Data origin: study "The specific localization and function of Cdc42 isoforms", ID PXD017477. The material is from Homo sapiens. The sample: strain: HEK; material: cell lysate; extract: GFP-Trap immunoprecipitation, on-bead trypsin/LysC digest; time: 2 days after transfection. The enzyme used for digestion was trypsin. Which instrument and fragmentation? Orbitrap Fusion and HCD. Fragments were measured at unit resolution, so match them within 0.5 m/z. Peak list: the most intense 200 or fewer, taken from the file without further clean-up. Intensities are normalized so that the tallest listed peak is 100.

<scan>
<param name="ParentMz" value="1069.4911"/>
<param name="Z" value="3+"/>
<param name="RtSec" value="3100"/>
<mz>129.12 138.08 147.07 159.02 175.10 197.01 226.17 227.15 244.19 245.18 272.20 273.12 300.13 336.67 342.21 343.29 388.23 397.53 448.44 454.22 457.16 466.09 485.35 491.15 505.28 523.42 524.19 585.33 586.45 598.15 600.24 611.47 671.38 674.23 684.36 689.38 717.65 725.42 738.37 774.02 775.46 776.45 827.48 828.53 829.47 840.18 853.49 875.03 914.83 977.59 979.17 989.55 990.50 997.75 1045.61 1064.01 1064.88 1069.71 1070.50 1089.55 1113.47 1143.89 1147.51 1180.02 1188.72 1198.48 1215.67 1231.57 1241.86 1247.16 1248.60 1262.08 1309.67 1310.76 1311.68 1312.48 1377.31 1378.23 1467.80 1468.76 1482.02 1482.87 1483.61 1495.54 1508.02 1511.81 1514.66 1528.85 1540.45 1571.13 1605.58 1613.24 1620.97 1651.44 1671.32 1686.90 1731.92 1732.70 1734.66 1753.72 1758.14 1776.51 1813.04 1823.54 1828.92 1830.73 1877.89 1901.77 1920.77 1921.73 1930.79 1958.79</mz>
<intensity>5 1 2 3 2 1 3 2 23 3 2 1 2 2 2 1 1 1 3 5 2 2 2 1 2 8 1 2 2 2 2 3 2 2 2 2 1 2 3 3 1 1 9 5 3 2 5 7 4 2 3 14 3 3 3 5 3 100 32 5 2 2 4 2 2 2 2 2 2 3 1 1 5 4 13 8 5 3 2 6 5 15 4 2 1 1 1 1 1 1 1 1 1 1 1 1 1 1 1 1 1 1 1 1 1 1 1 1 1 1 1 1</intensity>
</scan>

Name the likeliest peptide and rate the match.
RTREEEEDSTIEASDQVSDDTVEMPLPK
Match probability: 0.99
Alternatives: none found

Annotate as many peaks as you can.
147.07 -> y_1; 244.19 -> y_2; 454.22 -> y_4; 585.33 -> y_5; 1231.57 -> y_11; 1731.92 -> y_16; 272.20 -> b_4^2; 336.67 -> b_5^2; 466.09 -> b_7^2; 1045.61 -> b_8; 523.42 -> b_8^2; 674.23 -> b_11^2; 738.37 -> b_12^2; 774.02 -> b_13^2; 1089.55 -> b_19^2; 1247.16 -> b_22^2; 1311.68 -> b_23^2; 1377.31 -> b_24^2; 1482.02 -> b_26^2; 226.17 -> y_2-18; 1215.67 -> b_10-18; 1528.85 -> b_13-18; 1188.72 -> b_21-18^2

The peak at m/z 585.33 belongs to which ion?
The signal at m/z 585.33 corresponds to y_5, namely the last 5 residues (MPLPK), charge 1+.